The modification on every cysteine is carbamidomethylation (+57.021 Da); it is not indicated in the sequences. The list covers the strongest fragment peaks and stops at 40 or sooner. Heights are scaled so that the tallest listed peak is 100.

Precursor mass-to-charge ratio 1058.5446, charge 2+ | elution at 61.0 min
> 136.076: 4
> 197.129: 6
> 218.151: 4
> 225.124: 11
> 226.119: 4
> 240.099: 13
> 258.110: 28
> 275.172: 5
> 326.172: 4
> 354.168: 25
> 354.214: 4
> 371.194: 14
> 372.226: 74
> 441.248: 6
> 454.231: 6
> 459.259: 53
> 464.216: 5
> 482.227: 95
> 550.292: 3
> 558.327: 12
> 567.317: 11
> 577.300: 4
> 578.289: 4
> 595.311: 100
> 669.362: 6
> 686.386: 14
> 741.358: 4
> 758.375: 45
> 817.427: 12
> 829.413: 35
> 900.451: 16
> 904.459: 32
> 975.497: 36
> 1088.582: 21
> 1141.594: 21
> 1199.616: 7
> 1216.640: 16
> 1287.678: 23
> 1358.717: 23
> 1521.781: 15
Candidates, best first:
1. [Gln->pyro-Glu]-QIEQLYAAQLASMQVSPGAK (prob. 0.99)
Calculated mass: 2115.0670 Da | Error: +3.6 ppm | Matched intensity: 99% | From protein: Transcription factor SOX-6 (SOX6, P35712)
Peak labels: 595.311 = b5 | 482.227 = b4 | 372.226 = y4 | 459.259 = y5 | 758.375 = b6 | 975.497 = y10 | 829.413 = b7 | 904.459 = y9 | 258.110 = internal EQ | 354.168 = b3 | 1358.717 = y14 | 1287.678 = y13 | 1088.582 = y11 | 1141.594 = b10 | 1216.640 = y12 | 900.451 = b8 | 1521.781 = y15 | 686.386 = y7 | 371.194 = internal IEQ | 240.099 = internal EQ-H2O | 558.327 = y6 | 817.427 = y8 | 567.317 = a5 | 225.124 = b2 | 1199.616 = y12-NH3 | 454.231 = a4 | 197.129 = a2 | 669.362 = y7-NH3 | 441.248 = y5-H2O | 464.216 = b4-H2O | 275.172 = y3 | 577.300 = b5-H2O | 326.172 = a3 | 226.119 = internal PGA | 218.151 = y2 | 354.214 = y4-H2O | 578.289 = b5-NH3 | 136.076 = Y immonium

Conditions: organism=Homo sapiens. Enzyme used for proteolysis: trypsin. Fragmentation = HCD.